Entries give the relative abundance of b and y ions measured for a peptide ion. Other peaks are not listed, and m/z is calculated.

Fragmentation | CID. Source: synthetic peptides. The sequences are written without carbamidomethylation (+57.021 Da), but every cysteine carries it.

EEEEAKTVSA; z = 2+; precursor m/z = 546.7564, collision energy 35
m_z:177.087 | RelativeIntensity:589 | ion:y(2)
m_z:259.092 | RelativeIntensity:205 | ion:b(2)
m_z:276.155 | RelativeIntensity:14 | ion:y(3)
m_z:288.671 | RelativeIntensity:41 | ion:y(6)^2+
m_z:377.203 | RelativeIntensity:178 | ion:y(4)
m_z:388.135 | RelativeIntensity:55 | ion:b(3)
m_z:409.182 | RelativeIntensity:27 | ion:b(7)^2+
m_z:417.714 | RelativeIntensity:82 | ion:y(8)^2+
m_z:458.717 | RelativeIntensity:68 | ion:b(8)^2+
m_z:482.235 | RelativeIntensity:14 | ion:y(9)^2+
m_z:502.233 | RelativeIntensity:315 | ion:b(9)^2+
m_z:505.298 | RelativeIntensity:1000 | ion:y(5)
m_z:517.178 | RelativeIntensity:137 | ion:b(4)
m_z:576.335 | RelativeIntensity:534 | ion:y(6)
m_z:588.215 | RelativeIntensity:82 | ion:b(5)
m_z:705.378 | RelativeIntensity:219 | ion:y(7)
m_z:716.310 | RelativeIntensity:68 | ion:b(6)
m_z:817.357 | RelativeIntensity:68 | ion:b(7)
m_z:834.420 | RelativeIntensity:219 | ion:y(8)
m_z:916.426 | RelativeIntensity:507 | ion:b(8)
m_z:1003.458 | RelativeIntensity:27 | ion:b(9)

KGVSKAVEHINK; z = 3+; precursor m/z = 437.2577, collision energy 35
m_z:143.100 | RelativeIntensity:20 | ion:b(3)^2+
m_z:147.113 | RelativeIntensity:40 | ion:y(1)
m_z:250.663 | RelativeIntensity:10 | ion:b(5)^2+
m_z:256.153 | RelativeIntensity:50 | ion:y(4)^2+
m_z:261.156 | RelativeIntensity:110 | ion:y(2)
m_z:285.192 | RelativeIntensity:20 | ion:b(3)
m_z:286.182 | RelativeIntensity:20 | ion:b(6)^2+
m_z:320.674 | RelativeIntensity:40 | ion:y(5)^2+
m_z:335.716 | RelativeIntensity:40 | ion:b(7)^2+
m_z:370.208 | RelativeIntensity:80 | ion:y(6)^2+
m_z:372.224 | RelativeIntensity:30 | ion:b(4)
m_z:374.240 | RelativeIntensity:60 | ion:y(3)
m_z:400.237 | RelativeIntensity:40 | ion:b(8)^2+
m_z:405.727 | RelativeIntensity:200 | ion:y(7)^2+
m_z:468.767 | RelativeIntensity:60 | ion:b(9)^2+
m_z:469.775 | RelativeIntensity:40 | ion:y(8)^2+
m_z:500.319 | RelativeIntensity:80 | ion:b(5)
m_z:511.299 | RelativeIntensity:160 | ion:y(4)
m_z:513.291 | RelativeIntensity:120 | ion:y(9)^2+
m_z:525.309 | RelativeIntensity:300 | ion:b(10)^2+
m_z:562.825 | RelativeIntensity:90 | ion:y(10)^2+
m_z:571.356 | RelativeIntensity:40 | ion:b(6)
m_z:582.330 | RelativeIntensity:580 | ion:b(11)^2+
m_z:591.336 | RelativeIntensity:1000 | ion:y(11)^2+
m_z:640.341 | RelativeIntensity:120 | ion:y(5)
m_z:670.425 | RelativeIntensity:10 | ion:b(7)
m_z:739.410 | RelativeIntensity:50 | ion:y(6)
m_z:810.447 | RelativeIntensity:40 | ion:y(7)

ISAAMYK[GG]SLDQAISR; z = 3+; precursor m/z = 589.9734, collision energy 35
m_z:175.119 | RelativeIntensity:10 | ion:y(1)
m_z:201.123 | RelativeIntensity:90 | ion:b(2)
m_z:262.151 | RelativeIntensity:80 | ion:y(2)
m_z:272.160 | RelativeIntensity:20 | ion:b(3)
m_z:287.669 | RelativeIntensity:10 | ion:y(5)^2+
m_z:343.198 | RelativeIntensity:80 | ion:b(4)
m_z:345.182 | RelativeIntensity:20 | ion:y(6)^2+
m_z:375.235 | RelativeIntensity:170 | ion:y(3)
m_z:401.725 | RelativeIntensity:30 | ion:y(7)^2+
m_z:440.223 | RelativeIntensity:20 | ion:b(7)^2+
m_z:445.241 | RelativeIntensity:70 | ion:y(8)^2+
m_z:446.272 | RelativeIntensity:190 | ion:y(4)
m_z:474.238 | RelativeIntensity:100 | ion:b(5)
m_z:483.739 | RelativeIntensity:30 | ion:b(8)^2+
m_z:540.281 | RelativeIntensity:40 | ion:b(9)^2+
m_z:566.309 | RelativeIntensity:200 | ion:y(9)^2+
m_z:574.331 | RelativeIntensity:160 | ion:y(5)
m_z:637.301 | RelativeIntensity:70 | ion:b(6)
m_z:647.841 | RelativeIntensity:520 | ion:y(10)^2+
m_z:661.824 | RelativeIntensity:20 | ion:b(11)^2+
m_z:689.358 | RelativeIntensity:300 | ion:y(6)
m_z:697.343 | RelativeIntensity:470 | ion:b(12)^2+
m_z:713.361 | RelativeIntensity:460 | ion:y(11)^2+
m_z:748.880 | RelativeIntensity:460 | ion:y(12)^2+
m_z:753.885 | RelativeIntensity:40 | ion:b(13)^2+
m_z:784.398 | RelativeIntensity:1000 | ion:y(13)^2+
m_z:797.401 | RelativeIntensity:10 | ion:b(14)^2+
m_z:802.442 | RelativeIntensity:120 | ion:y(7)
m_z:827.914 | RelativeIntensity:460 | ion:y(14)^2+
m_z:879.439 | RelativeIntensity:80 | ion:b(7)
m_z:889.474 | RelativeIntensity:100 | ion:y(8)
m_z:966.471 | RelativeIntensity:30 | ion:b(8)
m_z:1079.555 | RelativeIntensity:20 | ion:b(9)

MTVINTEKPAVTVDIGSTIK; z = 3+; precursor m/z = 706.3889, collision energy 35
m_z:233.095 | RelativeIntensity:70 | ion:b(2)
m_z:260.197 | RelativeIntensity:20 | ion:y(2)
m_z:332.164 | RelativeIntensity:140 | ion:b(3)
m_z:361.245 | RelativeIntensity:30 | ion:y(3)
m_z:416.742 | RelativeIntensity:140 | ion:y(8)^2+
m_z:445.248 | RelativeIntensity:220 | ion:b(4)
m_z:448.277 | RelativeIntensity:200 | ion:y(4)
m_z:459.242 | RelativeIntensity:30 | ion:b(8)^2+
m_z:467.266 | RelativeIntensity:100 | ion:y(9)^2+
m_z:505.298 | RelativeIntensity:330 | ion:y(5)
m_z:507.768 | RelativeIntensity:50 | ion:b(9)^2+
m_z:516.800 | RelativeIntensity:60 | ion:y(10)^2+
m_z:543.287 | RelativeIntensity:50 | ion:b(10)^2+
m_z:552.319 | RelativeIntensity:20 | ion:y(11)^2+
m_z:559.291 | RelativeIntensity:170 | ion:b(5)
m_z:592.821 | RelativeIntensity:160 | ion:b(11)^2+
m_z:600.845 | RelativeIntensity:470 | ion:y(12)^2+
m_z:618.382 | RelativeIntensity:330 | ion:y(6)
m_z:643.345 | RelativeIntensity:270 | ion:b(12)^2+
m_z:660.339 | RelativeIntensity:90 | ion:b(6)
m_z:664.893 | RelativeIntensity:190 | ion:y(13)^2+
m_z:692.879 | RelativeIntensity:100 | ion:b(13)^2+
m_z:729.414 | RelativeIntensity:110 | ion:y(14)^2+
m_z:733.409 | RelativeIntensity:890 | ion:y(7)
m_z:750.392 | RelativeIntensity:270 | ion:b(14)^2+
m_z:779.938 | RelativeIntensity:350 | ion:y(15)^2+
m_z:789.381 | RelativeIntensity:170 | ion:b(7)
m_z:806.934 | RelativeIntensity:110 | ion:b(15)^2+
m_z:832.477 | RelativeIntensity:340 | ion:y(8)
m_z:835.445 | RelativeIntensity:260 | ion:b(16)^2+
m_z:836.959 | RelativeIntensity:1000 | ion:y(16)^2+
m_z:878.961 | RelativeIntensity:90 | ion:b(17)^2+
m_z:893.501 | RelativeIntensity:870 | ion:y(17)^2+
m_z:917.476 | RelativeIntensity:180 | ion:b(8)
m_z:929.485 | RelativeIntensity:290 | ion:b(18)^2+
m_z:933.525 | RelativeIntensity:460 | ion:y(9)
m_z:943.036 | RelativeIntensity:990 | ion:y(18)^2+
m_z:993.560 | RelativeIntensity:200 | ion:y(19)^2+
m_z:1032.594 | RelativeIntensity:50 | ion:y(10)
m_z:1085.566 | RelativeIntensity:20 | ion:b(10)
m_z:1103.631 | RelativeIntensity:20 | ion:y(11)
m_z:1184.634 | RelativeIntensity:160 | ion:b(11)
m_z:1200.683 | RelativeIntensity:70 | ion:y(12)
m_z:1285.682 | RelativeIntensity:20 | ion:b(12)

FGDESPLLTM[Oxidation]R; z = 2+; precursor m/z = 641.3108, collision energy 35
m_z:205.097 | RelativeIntensity:10 | ion:b(2)
m_z:320.124 | RelativeIntensity:110 | ion:b(3)
m_z:322.154 | RelativeIntensity:40 | ion:y(2)
m_z:373.715 | RelativeIntensity:20 | ion:y(6)^2+
m_z:417.231 | RelativeIntensity:20 | ion:y(7)^2+
m_z:423.202 | RelativeIntensity:290 | ion:y(3)
m_z:449.167 | RelativeIntensity:120 | ion:b(4)
m_z:536.199 | RelativeIntensity:350 | ion:b(5)
m_z:539.266 | RelativeIntensity:20 | ion:y(9)^2+
m_z:567.777 | RelativeIntensity:20 | ion:y(10)^2+
m_z:649.370 | RelativeIntensity:30 | ion:y(5)
m_z:746.336 | RelativeIntensity:1000 | ion:b(7)
m_z:833.455 | RelativeIntensity:380 | ion:y(7)
m_z:859.420 | RelativeIntensity:170 | ion:b(8)
m_z:960.467 | RelativeIntensity:30 | ion:b(9)
m_z:962.498 | RelativeIntensity:80 | ion:y(8)
m_z:1077.525 | RelativeIntensity:40 | ion:y(9)
m_z:1107.503 | RelativeIntensity:20 | ion:b(10)
m_z:1134.546 | RelativeIntensity:20 | ion:y(10)